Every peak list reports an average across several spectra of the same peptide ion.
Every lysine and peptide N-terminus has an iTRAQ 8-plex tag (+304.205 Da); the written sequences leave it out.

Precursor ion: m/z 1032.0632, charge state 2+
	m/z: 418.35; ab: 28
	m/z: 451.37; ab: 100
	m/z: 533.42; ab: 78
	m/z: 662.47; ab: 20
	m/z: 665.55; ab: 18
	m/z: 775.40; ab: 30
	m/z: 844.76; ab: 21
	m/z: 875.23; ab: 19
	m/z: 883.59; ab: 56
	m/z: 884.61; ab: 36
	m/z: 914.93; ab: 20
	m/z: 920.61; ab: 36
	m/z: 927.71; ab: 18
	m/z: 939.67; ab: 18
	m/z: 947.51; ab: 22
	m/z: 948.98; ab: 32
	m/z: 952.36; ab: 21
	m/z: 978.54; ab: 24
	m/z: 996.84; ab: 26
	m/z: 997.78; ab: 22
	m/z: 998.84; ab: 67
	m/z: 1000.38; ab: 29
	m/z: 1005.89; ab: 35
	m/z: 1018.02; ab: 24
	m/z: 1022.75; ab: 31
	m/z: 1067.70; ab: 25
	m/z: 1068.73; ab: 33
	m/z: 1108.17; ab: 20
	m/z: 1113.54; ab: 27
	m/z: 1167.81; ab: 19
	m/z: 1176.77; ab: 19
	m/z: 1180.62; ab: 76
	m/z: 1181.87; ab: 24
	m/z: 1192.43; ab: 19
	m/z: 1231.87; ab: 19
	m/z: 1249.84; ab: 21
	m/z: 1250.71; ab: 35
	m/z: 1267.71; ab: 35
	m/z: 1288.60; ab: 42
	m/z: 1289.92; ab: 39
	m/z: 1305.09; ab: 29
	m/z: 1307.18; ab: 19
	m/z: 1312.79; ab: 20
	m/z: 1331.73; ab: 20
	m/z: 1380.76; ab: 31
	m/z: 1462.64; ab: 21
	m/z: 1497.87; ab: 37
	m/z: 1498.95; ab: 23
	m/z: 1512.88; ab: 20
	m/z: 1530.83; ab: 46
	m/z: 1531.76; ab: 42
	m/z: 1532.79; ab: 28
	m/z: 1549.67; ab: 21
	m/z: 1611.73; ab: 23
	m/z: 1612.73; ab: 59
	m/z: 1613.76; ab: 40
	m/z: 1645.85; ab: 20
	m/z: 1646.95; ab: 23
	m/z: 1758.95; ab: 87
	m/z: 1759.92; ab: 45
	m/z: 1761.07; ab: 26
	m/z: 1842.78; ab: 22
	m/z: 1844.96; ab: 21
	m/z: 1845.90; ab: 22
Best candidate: IDEIYELSMVDK (prob. 99%)
Modifications: only the fixed ones | Calculated monoisotopic mass: 2062.1118 Da | Backbone bonds with an ion: 10 of 11 | Protein match: Carbamoyl phosphate synthase arginine-specific large chain, chloroplastic (CARB, Q42601) | Species: Arabidopsis thaliana
Peaks accounted for:
* 451.37 = y_1
* 665.55 = y_3
* 883.59 = y_5
* 996.84 = y_6
* 1288.60 = y_8
* 1530.83 = y_10
* 1645.85 = y_11
* 418.35 = b_1
* 533.42 = b_2
* 662.47 = b_3
* 775.40 = b_4
* 1067.70 = b_6
* 1180.62 = b_7
* 1267.71 = b_8
* 1497.87 = b_10
* 1612.73 = b_11
* 978.54 = y_6-H2O
* 1512.88 = y_10-H2O
* 920.61 = b_5-H2O
* 1249.84 = b_8-H2O
* 1380.76 = b_9-H2O
* 1022.75 = prec-H2O²⁺
* 884.61 = y_5+i
* 1498.95 = b_10+i
* 1531.76 = y_10+i
* 1613.76 = b_11+i
* 1646.95 = y_11+i

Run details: The sample originates from Arabidopsis thaliana. Method used for fragmentation: CID. The fragment scans are low resolution (about ±0.5 m/z).